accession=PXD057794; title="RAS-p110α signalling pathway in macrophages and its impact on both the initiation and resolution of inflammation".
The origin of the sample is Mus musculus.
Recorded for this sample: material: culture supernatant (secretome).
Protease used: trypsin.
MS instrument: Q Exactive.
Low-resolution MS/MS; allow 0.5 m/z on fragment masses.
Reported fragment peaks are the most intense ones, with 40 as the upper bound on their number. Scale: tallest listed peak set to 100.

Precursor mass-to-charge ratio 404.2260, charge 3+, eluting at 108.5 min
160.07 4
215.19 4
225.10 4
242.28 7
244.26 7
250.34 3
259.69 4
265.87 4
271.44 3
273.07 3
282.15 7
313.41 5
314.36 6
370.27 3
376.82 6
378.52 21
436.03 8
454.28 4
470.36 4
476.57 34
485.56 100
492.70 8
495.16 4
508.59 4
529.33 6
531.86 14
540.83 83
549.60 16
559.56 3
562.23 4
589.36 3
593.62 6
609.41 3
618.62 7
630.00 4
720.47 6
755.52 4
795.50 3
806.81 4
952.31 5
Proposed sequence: LQVDHMNLLK - 0.99
Molecular formula: C53H91N15O15S | Calculated mass: 1209.6540 Da | Share of listed intensity explained: 49% | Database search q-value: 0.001 | Organism: Mus musculus | Neutral mass: 1209.656 Da | Peptide ends: one end was not made by the enzyme | Stretches of unproven order: M6-L8, L9-K10
Fragment assignments: 485.56: y8++ | 476.57: b8++ | 378.52: y6++ | 549.60: y9++ | 436.03: y7++ | 242.28: b2 | 618.62: y5 | 593.62: b5 | 313.41: a3 | 755.52: y6